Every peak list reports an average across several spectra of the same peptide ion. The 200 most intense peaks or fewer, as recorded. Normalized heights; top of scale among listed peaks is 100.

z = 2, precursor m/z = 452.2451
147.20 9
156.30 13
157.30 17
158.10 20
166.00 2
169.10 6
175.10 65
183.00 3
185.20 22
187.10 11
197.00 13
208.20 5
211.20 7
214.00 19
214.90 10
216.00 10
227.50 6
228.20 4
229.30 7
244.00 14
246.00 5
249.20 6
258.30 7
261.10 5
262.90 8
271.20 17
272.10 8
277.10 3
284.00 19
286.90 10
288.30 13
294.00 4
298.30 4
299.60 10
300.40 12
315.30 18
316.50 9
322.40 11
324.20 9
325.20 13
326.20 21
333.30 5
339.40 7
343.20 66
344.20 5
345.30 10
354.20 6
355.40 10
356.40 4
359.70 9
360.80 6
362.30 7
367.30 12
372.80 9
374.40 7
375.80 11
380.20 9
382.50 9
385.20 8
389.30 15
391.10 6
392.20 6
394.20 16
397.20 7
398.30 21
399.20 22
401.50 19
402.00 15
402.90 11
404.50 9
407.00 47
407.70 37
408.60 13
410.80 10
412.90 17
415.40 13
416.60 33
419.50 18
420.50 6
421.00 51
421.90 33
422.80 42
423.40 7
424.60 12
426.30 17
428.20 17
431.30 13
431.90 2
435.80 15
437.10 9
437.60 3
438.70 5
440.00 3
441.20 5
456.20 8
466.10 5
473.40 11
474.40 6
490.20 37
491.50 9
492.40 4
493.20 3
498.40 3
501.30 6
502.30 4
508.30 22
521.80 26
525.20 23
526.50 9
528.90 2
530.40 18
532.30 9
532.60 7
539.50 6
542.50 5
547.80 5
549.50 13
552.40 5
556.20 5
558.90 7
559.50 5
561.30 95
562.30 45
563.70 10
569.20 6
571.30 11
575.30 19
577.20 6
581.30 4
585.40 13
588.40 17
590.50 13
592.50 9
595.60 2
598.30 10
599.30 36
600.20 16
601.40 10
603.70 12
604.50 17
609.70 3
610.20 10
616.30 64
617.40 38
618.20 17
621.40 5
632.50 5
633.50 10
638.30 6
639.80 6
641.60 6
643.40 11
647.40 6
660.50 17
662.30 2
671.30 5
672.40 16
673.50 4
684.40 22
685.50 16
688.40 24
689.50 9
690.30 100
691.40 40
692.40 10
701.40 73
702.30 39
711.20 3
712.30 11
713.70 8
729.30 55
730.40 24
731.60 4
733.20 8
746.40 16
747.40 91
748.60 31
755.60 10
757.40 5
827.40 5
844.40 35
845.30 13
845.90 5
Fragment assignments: y1 175.10, y4 561.30, y5 690.30, y6 747.40, b3 343.20, b4 456.20, b5 616.30, b6 729.30, y1-NH3 158.10, y2-NH3 271.20, b2-NH3 197.00, b3-H2O 325.20, b3-NH3 326.20, b5-H2O 598.30, b6-NH3 712.30, y4+i 562.30, y5+i 691.40, b6+i 730.40, y6+i 748.60
Candidates, best first:
  RGELC(+57.02)IR | 98%
Mods: carbamidomethylation on C5
Protein: DNA-directed RNA polymerase II subunit RPB2 (rpb2, Q02061)
Location: 635-641
Residues the ladder does not order: none

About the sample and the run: The sample under study is from Schizosaccharomyces pombe. The fragments were produced by CID. Fragment m/z values are accurate only to about 0.5.